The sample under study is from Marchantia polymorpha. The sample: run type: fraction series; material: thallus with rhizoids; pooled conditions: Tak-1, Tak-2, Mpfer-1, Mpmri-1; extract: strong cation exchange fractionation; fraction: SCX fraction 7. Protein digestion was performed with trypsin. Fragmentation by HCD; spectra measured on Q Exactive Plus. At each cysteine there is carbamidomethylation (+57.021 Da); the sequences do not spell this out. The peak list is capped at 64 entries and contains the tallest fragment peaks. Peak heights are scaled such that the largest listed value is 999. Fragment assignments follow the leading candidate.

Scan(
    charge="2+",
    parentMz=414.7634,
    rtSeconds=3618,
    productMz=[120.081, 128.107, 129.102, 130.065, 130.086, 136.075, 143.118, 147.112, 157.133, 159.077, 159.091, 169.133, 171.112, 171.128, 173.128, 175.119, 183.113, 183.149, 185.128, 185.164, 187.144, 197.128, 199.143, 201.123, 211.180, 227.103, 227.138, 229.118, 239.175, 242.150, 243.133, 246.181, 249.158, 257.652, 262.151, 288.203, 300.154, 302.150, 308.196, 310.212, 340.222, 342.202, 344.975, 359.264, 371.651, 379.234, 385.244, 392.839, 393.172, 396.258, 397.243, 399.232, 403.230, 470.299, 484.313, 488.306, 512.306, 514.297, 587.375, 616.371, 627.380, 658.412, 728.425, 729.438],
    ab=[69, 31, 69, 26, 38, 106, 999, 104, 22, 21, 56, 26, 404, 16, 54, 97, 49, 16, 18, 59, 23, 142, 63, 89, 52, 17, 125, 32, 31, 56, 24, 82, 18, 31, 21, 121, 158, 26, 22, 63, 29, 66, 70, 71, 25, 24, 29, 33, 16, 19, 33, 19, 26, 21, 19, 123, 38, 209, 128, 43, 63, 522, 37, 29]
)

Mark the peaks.
129.102 y1-18, 130.086 y1-17, 143.118 a2, 147.112 y1, 157.133 internal LA-28, 171.112 b2, 185.128 internal LA, 201.123 internal VE-28, 229.118 internal VE, 242.150 b3, 243.133 internal EL, 246.181 y2, 300.154 internal AVE, 342.202 internal VEL, 359.264 y3, 470.299 y4-18, 488.306 y4, 587.375 y5, 658.412 y6

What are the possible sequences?
GLAVELVK
Confidence: confident